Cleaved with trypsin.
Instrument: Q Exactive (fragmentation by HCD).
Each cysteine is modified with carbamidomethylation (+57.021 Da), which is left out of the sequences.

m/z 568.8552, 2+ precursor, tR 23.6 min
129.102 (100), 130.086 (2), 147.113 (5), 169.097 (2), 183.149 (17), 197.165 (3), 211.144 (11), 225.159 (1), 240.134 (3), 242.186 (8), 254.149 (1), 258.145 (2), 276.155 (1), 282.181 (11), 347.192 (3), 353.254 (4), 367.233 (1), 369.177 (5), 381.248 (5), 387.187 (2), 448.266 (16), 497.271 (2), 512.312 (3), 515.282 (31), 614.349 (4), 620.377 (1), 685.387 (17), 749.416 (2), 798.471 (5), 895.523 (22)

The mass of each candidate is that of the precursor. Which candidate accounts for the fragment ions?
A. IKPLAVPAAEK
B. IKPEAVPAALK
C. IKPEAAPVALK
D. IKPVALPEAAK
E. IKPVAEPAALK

A - IKPLAVPAAEK. In terms of matched b and y ions, the counts are 12 for A, 6 for B, 6 for C, 8 for D and 6 for E.

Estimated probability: 99%
Matched peaks: y(1)-H2O 129.102; y(1)-NH3 130.086; y(1) 147.113; int. PA 169.097; int. PL-CO 183.149; int. PL 211.144; b(2)-NH3 225.159; int. PAA 240.134; b(2) 242.186; y(5)^2+ 258.145; y(2) 276.155; int. PLA 282.181; y(3) 347.192; int. PAAE 369.177; int. PLAV 381.248; y(9)^2+ 448.266; y(5)-H2O 497.271; y(10)^2+ 512.312; y(5) 515.282; y(6) 614.349; y(7) 685.387; y(8) 798.471; y(9) 895.523